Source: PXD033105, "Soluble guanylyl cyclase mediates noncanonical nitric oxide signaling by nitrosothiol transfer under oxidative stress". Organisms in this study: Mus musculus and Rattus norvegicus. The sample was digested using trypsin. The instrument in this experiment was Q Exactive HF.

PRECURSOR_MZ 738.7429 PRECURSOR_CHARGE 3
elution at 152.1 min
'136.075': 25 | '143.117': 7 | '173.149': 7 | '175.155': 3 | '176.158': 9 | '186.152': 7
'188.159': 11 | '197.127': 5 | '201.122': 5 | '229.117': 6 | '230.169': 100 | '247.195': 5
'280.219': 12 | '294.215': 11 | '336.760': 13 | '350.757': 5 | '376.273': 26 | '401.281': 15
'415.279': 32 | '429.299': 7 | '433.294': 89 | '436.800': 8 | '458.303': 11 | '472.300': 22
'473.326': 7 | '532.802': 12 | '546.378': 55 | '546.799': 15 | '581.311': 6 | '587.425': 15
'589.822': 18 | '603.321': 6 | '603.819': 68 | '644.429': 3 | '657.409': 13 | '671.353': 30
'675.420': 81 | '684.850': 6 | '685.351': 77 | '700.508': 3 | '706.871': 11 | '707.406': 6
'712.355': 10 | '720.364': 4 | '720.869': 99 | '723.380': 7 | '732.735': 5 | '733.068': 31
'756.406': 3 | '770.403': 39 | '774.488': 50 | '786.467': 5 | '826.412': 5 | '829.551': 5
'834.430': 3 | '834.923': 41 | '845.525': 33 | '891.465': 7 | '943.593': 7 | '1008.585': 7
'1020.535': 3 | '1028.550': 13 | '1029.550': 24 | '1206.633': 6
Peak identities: 376.273 -> y1, 433.294 -> y2, 546.378 -> y3, 675.420 -> y4, 774.488 -> y5, 845.525 -> y6, 1008.585 -> y7, 587.425 -> b1, 294.215 -> b1^2+, 700.508 -> b2, 350.757 -> b2^2+, 829.551 -> b3, 415.279 -> b3^2+, 943.593 -> b4, 472.300 -> b4^2+, 546.799 -> b5^2+, 1206.633 -> b6, 603.819 -> b6^2+, 685.351 -> b7^2+, 720.869 -> b8^2+, 770.403 -> b9^2+, 834.923 -> b10^2+, 891.465 -> b11^2+, 657.409 -> y4-H2O, 712.355 -> b8-NH3^2+, 826.412 -> b10-NH3^2+, 732.735 -> parent-H2O^3+, 733.068 -> parent-NH3^3+, 201.122 -> int VE-CO, 229.117 -> int VE, 136.075 -> imm(Y), 230.169 -> cleaved tag
Putative peptide: (tmt)-K(tmt)LENC(mmts)NYAVELGK(tmt) (confidence 85%) / (tmt)-K(tmt)IENC(mmts)NYAVELGK(tmt) (confidence 15%)
These differ only by I and L, which have the same mass.
Modifications: a TMT 6/10/11-plex tag on the N-terminus, a TMT 6/10/11-plex tag on K1, methylthio (MMTS) blocking on C5 and a TMT 6/10/11-plex tag on K13
Error: -4.0 ppm
Intensity explained: 78%
Observed mass: 2213.207 Da